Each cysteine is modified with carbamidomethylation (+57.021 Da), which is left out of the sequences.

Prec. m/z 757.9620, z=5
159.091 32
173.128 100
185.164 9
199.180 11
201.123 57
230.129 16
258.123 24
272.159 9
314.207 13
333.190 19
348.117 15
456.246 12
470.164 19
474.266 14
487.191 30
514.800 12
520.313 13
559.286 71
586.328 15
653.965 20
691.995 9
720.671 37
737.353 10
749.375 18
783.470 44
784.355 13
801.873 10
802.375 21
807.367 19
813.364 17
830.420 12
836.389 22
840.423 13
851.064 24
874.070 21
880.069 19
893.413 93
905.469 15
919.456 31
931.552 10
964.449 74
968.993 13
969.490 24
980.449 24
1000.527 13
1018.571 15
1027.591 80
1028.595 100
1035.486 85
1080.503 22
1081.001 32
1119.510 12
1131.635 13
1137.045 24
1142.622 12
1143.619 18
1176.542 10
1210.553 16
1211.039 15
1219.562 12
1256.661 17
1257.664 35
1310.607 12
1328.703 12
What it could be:
1. SLLEDEAARVGGANHSHATQDLYDSIAAGNYPEWK	very likely
PTMs: none
Theoretical neutral mass: 3784.7717 Da
Explained intensity: 45%
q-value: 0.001
Residues whose order the peaks leave open: S1-L2, E4-D21, Y23-D24, N30-Y31, P32-E33, W34-K35
Peak assignments:
- y2, 333.190
- y4, 559.286
- y6, 836.389
- y7, 893.413
- y8, 964.449
- y9, 1035.486
- b2, 201.123
- b3, 314.207
- b21 2+, 1080.503
- b21 3+, 720.671
- b22 2+, 1137.045
- b24 3+, 851.064
- b25 3+, 880.069
- y19-H2O 2+, 1081.001
- b25-H2O 2+, 1310.607
- a2, 173.128
- internal SIA, 272.159
- W immonium, 159.091

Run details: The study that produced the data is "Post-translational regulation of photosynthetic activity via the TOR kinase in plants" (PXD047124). Sampled organism(s): Nicotiana benthamiana. Conditions of this sample: material: leaf; treatment: vehicle (DMSO). The digesting enzyme was trypsin. Recorded with HCD fragmentation (instrument: Q Exactive).